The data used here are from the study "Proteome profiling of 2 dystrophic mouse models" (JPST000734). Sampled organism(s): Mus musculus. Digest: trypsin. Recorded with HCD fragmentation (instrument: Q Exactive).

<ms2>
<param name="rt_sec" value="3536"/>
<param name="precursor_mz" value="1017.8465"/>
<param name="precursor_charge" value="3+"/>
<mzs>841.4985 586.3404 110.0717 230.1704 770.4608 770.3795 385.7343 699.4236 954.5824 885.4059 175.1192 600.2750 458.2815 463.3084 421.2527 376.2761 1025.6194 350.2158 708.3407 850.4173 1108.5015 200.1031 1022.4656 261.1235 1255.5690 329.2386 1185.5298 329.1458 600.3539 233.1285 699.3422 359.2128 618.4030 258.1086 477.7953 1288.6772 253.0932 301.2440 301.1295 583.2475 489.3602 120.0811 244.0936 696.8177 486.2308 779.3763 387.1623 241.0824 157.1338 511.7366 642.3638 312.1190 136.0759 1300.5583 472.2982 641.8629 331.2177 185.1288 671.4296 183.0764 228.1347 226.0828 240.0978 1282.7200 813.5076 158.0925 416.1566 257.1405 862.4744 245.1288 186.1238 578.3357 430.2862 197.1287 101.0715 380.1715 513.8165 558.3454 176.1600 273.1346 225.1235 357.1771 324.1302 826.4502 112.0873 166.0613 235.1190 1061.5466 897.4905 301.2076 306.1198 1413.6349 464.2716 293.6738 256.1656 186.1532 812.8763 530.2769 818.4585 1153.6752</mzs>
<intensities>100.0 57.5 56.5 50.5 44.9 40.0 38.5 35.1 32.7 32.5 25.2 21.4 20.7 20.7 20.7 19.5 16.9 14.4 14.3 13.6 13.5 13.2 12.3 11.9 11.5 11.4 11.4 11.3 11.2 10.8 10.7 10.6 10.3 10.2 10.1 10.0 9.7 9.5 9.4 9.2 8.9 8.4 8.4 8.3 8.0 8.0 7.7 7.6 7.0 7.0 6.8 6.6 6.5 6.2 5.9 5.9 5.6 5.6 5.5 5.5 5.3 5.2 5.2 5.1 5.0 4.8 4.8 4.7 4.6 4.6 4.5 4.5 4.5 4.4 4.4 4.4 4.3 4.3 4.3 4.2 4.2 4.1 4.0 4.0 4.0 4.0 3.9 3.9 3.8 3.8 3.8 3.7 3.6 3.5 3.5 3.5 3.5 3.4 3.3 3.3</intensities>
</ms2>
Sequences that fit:
* [TMT6plex]-VEQIAAIAQELNELDYHDAVNVN[Ammonia-loss]DR (55%)
* [TMT6plex]-VEQIAAIAQELNELDYHDAVN[Ammonia-loss]VNDR (15%)
Interpreted peaks (top candidate):
- b6, 841.4985
- b3, 586.3404
- immonium H, 110.0717
- whole tag, 230.1704
- b5, 770.4608
- y7, 770.3795
- b4, 699.4236
- b7, 954.5824
- y8, 885.4059
- y1, 175.1192
- y5, 600.2750
- b2, 458.2815
- b8, 1025.6194
- internal-AQ, 200.1031
- y9, 1022.4656
- b1, 329.2386
- y10, 1185.5298
- internal-AQE, 329.1458
- y6, 699.3422
- internal-EQ, 258.1086
- internal-HD, 253.0932
- a1, 301.2440
- internal-YH, 301.1295
- y5-NH3, 583.2475
- internal-NE, 244.0936
- y4, 486.2308
- y3, 387.1623
- internal-IA-CO, 157.1338
- y9^2, 511.7366
- internal-VN[Ammonia-loss]D, 312.1190
- immonium Y, 136.0759
- y11, 1300.5583
- internal-IA, 185.1288
- a4, 671.4296
- internal-LN, 228.1347
- internal-NE-H2O, 226.0828
- internal-EQ-H2O, 240.0978
- b10, 1282.7200
- a6, 813.5076
- y1-NH3, 158.0925
- internal-DYH, 416.1566
- a2, 430.2862
- immonium Q, 101.0715
- a3, 558.3454
- internal-YH-CO, 273.1346
- internal-ELN, 357.1771
- internal-HDA, 324.1302
- immonium R-NH3, 112.0873
- y12, 1413.6349
- internal-IAA, 256.1656
- b9, 1153.6752